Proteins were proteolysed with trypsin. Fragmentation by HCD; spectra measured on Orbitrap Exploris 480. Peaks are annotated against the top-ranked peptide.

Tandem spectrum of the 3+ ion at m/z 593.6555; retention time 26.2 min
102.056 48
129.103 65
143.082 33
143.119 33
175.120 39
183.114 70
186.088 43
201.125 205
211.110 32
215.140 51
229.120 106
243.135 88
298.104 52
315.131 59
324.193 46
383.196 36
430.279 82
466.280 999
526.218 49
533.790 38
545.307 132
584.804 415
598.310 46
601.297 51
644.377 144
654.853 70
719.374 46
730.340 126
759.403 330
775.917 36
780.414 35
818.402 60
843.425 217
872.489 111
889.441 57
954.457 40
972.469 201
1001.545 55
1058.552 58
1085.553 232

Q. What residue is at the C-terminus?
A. Arginine (R).

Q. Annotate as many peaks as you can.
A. a1 at 102.056, y1 at 175.120, a2 at 201.125, b2-18 at 211.110, internal-LE-28 at 215.140, b2 at 229.120, internal-LE at 243.135, b3-18 at 324.193, y4 at 466.280, y9(2+) at 533.790, y10(2+) at 598.310, y11(2+) at 654.853, y12(2+) at 719.374, y13(2+) at 775.917, b9 at 1085.553

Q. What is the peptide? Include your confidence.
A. {"EVLELETDRIDPPPR": "good, 90%"}
Probable second peptide in the scan: QGEIDVDALAR [z=2] - b2 at 186.088, b3 at 315.131, y4 at 430.279, y5 at 545.307, y6 at 644.377, y7 at 759.403, y8 at 872.489, y10 at 1058.552